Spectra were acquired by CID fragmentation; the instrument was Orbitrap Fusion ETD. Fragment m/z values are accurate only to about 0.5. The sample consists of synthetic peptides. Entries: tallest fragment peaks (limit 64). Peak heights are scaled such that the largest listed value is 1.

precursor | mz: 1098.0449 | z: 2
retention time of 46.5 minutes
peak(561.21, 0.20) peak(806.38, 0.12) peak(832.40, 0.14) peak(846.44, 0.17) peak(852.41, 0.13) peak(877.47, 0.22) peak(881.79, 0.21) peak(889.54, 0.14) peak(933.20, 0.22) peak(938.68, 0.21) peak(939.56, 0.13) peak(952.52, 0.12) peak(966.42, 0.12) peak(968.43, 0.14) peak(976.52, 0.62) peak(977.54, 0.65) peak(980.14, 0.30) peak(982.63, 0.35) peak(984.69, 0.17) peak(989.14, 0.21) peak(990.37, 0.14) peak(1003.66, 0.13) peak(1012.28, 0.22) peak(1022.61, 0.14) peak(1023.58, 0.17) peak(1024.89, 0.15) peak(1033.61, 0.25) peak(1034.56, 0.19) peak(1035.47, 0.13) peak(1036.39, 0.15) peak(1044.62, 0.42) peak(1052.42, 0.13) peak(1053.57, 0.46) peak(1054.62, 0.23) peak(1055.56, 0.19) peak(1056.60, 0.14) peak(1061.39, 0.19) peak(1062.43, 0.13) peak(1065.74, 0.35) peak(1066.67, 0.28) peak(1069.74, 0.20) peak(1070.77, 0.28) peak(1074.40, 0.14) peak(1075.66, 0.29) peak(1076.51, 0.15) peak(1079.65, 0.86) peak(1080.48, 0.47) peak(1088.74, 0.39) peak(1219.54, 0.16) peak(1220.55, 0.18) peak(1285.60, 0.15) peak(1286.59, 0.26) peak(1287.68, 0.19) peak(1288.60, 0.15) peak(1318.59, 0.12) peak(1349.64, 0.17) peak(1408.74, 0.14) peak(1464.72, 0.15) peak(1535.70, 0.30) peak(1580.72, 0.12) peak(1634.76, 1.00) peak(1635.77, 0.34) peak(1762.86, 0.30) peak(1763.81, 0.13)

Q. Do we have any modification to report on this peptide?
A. Modifications to report: none.

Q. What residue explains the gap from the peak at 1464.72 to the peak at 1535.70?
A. Gap 70.98: alanine (A), residue mass 71.04.

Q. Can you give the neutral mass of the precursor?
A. 2194.075 Da. Working: subtract the proton mass 1.00728 from the m/z, then multiply by 2.

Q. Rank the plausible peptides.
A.
* LLLEHEAAVDEEDAVGALTEA 0.99

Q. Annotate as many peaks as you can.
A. 1634.76 b15; 976.52 b9; 1053.57 b20²⁺; 1088.74 precursor-H2O²⁺; 1635.77 b15 13C; 1762.86 b17; 1535.70 b14; 877.47 b8; 938.68 b18²⁺; 989.14 b19²⁺; 561.21 y6; 1220.55 b11; 1349.64 b12; 846.44 y9; 1219.54 y12; 1464.72 b13; 1763.81 b17 13C; 806.38 b7; 1318.59 y13

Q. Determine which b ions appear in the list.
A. b7, b8, b9, b11, b12, b13, b14, b15, b17, b18, b19 and b20.

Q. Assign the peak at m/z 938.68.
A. Ion: b18²⁺. m/z: 938.68. Corresponds to the first 18 residues (LLLEHEAAVDEEDAVGAL), charge 2+.